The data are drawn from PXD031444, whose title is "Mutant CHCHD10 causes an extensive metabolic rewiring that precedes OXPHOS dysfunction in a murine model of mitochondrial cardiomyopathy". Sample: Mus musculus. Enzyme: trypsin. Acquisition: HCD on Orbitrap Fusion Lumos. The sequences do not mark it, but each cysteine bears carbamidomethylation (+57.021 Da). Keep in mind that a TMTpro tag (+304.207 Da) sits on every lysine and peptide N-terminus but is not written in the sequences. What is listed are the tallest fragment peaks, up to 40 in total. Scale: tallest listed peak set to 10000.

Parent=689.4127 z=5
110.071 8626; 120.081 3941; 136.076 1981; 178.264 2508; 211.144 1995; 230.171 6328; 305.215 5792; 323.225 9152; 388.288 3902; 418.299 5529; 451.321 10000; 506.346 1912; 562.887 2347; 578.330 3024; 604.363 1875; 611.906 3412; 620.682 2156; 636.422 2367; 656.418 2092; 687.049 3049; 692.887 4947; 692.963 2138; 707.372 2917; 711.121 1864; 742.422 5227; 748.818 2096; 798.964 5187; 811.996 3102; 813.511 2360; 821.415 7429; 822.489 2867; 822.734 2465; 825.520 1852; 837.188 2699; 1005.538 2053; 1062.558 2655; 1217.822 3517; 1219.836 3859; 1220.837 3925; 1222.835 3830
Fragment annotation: 110.071 = H immonium | 120.081 = F immonium | 305.215 = whole tag | 418.299 = b_1 | 451.321 = y_1 | 506.346 = y_3++ | 562.887 = y_4++ | 578.330 = b_2 | 620.682 = b_11+++ | 636.422 = y_5++ | 687.049 = b_13+++ | 692.963 = y_6++ | 707.372 = b_3 | 711.121 = y_10+++ | 748.818 = y_11+++ | 813.511 = y_13+++ | 821.415 = b_4 | 837.188 = y_14+++ | 1005.538 = b_6 | 1062.558 = b_7
Putative peptide: LCENIAGHLKDAQLFIQKK - secure
Modified residues: only the fixed ones
Mass error: -0.2 ppm
Backbone bonds with an ion: 15 of 18
Precursor neutral mass: 3442.027 Da